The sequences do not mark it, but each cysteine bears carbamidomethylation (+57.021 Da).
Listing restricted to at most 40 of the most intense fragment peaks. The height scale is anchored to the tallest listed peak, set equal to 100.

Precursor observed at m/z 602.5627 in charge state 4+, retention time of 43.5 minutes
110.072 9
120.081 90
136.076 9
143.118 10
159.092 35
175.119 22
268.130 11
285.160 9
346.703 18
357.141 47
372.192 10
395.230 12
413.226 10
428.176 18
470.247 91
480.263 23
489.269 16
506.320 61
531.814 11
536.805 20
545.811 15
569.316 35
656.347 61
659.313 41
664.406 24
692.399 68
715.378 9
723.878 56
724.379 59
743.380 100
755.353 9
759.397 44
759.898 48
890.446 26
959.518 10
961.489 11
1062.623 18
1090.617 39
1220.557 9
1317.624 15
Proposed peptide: VRLHWPTSLPSGDAFSSVGTHR (99%)
Modifications: none | Calculated mass: 2406.2193 Da | Explained intensity: 95% | Protein match: Ceramide transfer protein (CERT1, Q9Y5P4) | Protein positions: 345-366 | Observed mass: 2406.222 Da | Residues the ladder does not order: V1-H4, T7-S8, S11-D13, T20-H21
Identified fragments: 110.072 H immonium, 120.081 b2-NH3(2+), 159.092 W immonium, 175.119 y1, 285.160 y5(2+), 346.703 b5(2+), 357.141 internal PSGD, 372.192 y7(2+), 395.230 b6(2+), 413.226 y3, 428.176 internal PSGDA, 470.247 y4, 480.263 b8-H2O(2+), 489.269 b8(2+), 506.320 b4, 536.805 b9-H2O(2+), 545.811 b9(2+), 569.316 y5, 656.347 y6, 659.313 y13(2+), 664.406 a5, 692.399 b5, 723.878 b13(2+), 724.379 b13(2+) M+1, 743.380 y7, 759.397 b14(2+), 759.898 b14(2+) M+1, 890.446 y8, 959.518 b8-H2O, 961.489 y9, 1062.623 a9, 1090.617 b9, 1220.557 y12, 1317.624 y13

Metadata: The sample was obtained from Homo sapiens. Protein cleavage by trypsin. Dissociation method: HCD.